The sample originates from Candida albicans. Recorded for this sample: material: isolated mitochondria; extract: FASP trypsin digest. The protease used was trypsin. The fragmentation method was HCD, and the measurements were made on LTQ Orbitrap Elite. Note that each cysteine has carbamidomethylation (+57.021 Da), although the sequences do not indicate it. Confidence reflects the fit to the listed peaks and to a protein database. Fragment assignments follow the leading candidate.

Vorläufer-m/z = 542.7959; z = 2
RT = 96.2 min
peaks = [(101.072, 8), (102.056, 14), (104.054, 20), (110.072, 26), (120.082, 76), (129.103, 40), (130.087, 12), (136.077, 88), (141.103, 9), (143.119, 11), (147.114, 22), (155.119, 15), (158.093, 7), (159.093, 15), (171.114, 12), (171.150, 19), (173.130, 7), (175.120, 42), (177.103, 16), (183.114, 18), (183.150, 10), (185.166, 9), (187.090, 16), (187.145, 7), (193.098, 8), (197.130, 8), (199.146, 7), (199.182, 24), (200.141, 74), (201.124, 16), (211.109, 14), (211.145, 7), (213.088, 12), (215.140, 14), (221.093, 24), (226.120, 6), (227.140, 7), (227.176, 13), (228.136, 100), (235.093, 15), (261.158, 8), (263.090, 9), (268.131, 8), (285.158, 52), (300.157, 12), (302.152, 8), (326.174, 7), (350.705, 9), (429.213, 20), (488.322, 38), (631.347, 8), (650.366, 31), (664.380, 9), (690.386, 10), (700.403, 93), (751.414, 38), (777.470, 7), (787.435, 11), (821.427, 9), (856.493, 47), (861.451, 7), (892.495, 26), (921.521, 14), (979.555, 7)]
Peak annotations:
120.082 → imm F
136.077 → imm Y
158.093 → y1-NH3
175.120 → y1
193.098 → a2
221.093 → b2
650.366 → y6
751.414 → y7
821.427 → b8-H2O
921.521 → y9
Candidate: YGLTGSIFAR
Confidence: 0.99
Precursor mass error: +5.5 ppm
Matched intensity: 25%
Backbone bonds with an ion: 5 of 9
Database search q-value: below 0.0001
Protein match: Multifunctional fusion protein (PUT2, Q5AK46)
Residues whose order the peaks leave open: G5-A9